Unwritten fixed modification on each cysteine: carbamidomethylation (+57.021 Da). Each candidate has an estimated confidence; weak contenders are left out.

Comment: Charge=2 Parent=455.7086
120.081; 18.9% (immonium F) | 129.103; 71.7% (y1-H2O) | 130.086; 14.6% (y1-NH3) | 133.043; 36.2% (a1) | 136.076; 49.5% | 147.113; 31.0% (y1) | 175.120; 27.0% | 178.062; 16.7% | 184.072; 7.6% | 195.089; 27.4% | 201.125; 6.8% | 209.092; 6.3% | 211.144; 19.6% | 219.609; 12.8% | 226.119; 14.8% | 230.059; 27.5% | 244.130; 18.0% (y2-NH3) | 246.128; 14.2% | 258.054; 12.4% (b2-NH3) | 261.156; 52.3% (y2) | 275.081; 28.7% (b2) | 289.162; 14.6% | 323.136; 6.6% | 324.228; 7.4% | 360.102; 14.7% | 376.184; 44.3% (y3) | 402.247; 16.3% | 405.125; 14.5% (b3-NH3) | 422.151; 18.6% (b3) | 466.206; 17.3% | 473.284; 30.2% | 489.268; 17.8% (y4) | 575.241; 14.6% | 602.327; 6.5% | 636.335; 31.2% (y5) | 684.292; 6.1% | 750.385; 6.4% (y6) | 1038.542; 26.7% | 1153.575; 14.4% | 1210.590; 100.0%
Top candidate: CNFLDNK
ID confidence: 0.99
Formula: C38H59N11O13S; Calculated monoisotopic mass: 909.4015 Da; Precursor mass error: +1.3 ppm; Explained intensity: 45%; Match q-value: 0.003; Neutral mass: 909.403 Da

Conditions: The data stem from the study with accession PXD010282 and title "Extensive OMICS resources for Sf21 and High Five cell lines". Species listed for the study: Spodoptera frugiperda and Trichoplusia ni. Recorded for this sample: strain: High Five; material: cells; extract: tryptic peptides, high pH reversed-phase prefractionated; method: MaxQuant Andromeda peak list, HCD FTMS. Digestion was done with trypsin. Fragment peaks have been charge-reduced to 1+ wherever their charge could be determined.